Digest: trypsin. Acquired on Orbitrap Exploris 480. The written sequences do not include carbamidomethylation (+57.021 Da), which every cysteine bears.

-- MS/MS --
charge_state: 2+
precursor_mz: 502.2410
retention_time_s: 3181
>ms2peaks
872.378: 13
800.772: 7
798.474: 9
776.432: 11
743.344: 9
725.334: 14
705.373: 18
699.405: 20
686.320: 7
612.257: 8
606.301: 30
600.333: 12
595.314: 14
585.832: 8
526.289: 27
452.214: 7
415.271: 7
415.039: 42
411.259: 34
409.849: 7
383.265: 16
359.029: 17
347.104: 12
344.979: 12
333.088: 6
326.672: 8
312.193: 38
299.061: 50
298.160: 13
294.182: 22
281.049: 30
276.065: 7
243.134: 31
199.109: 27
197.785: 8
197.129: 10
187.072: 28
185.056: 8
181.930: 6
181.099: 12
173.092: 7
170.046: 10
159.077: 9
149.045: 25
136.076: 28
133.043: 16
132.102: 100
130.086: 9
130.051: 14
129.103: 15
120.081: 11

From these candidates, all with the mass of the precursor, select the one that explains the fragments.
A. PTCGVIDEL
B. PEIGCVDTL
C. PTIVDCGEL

Pick C, PTIVDCGEL.

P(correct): 99%
Fragment ions:
* 132.102 = y1
* 133.043 = C(cam) immonium
* 181.099 = b2-18
* 199.109 = b2
* 243.134 = y2-18
* 294.182 = b3-18
* 312.193 = b3
* 333.088 = int DCG
* 347.104 = int CGE
* 383.265 = a4
* 411.259 = b4
* 526.289 = b5
* 686.320 = b6
* 725.334 = b7-18
* 743.344 = b7
* 872.378 = b8